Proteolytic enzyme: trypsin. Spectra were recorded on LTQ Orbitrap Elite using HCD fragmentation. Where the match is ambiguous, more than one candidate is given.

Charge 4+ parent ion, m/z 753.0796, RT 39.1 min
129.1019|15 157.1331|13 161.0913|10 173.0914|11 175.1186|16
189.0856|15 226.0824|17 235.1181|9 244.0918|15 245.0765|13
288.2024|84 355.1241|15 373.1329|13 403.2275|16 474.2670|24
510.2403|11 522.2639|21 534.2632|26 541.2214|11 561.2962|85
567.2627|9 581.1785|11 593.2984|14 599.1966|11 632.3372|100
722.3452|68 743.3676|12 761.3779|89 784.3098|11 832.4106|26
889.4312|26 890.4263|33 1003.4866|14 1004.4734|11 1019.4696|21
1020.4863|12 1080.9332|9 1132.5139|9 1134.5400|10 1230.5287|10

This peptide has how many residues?
28 residues in total.

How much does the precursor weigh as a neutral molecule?
From (m/z − 1.00728) × 4 we get 3008.289 Da.

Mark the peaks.
| m/z | ion |
|---|---|
| 175.12 | y1 +R |
| 288.20 | y2 +L |
| 403.23 | y3 +D |
| 474.27 | y4 +A |
| 561.30 | y5 +S |
| 632.34 | y6 +A |
| 761.38 | y7 +E |
| 832.41 | y8 +A |
| 889.43 | y9 +G |
| 1003.49 | y10 +N |
| 1132.51 | y11 +E |
| 189.09 | b2 +ST |
| 522.26 | b5 +PHV |
| 593.30 | b6 +A |
| 722.35 | b7 +E |
| 890.43 | b9 +PA |
| 1019.47 | b10 +E |
| 510.24 | b10++ |
| 567.26 | b11++ +N |
| 743.37 | y7-H2O |
| 1230.53 | y12-NH3 |
| 1080.93 | b20-NH3++ |
| 161.09 | a2 |
| 226.08 | int. EN-H2O |
| 235.12 | int. PH |
| 244.09 | int. EN |
| 245.08 | int. DE |
| 355.12 | int. ENE-H2O |
| 373.13 | int. ENE |
| 534.26 | int. PHVAE |
| 541.22 | int. PAENE |

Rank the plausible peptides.
STPHVAEPAENEQDEQDENGAEASADLR
Estimated confidence: 99%

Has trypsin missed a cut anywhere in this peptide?
There are none.

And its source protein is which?
Moesin (MSN, P26038), residues 468 to 495.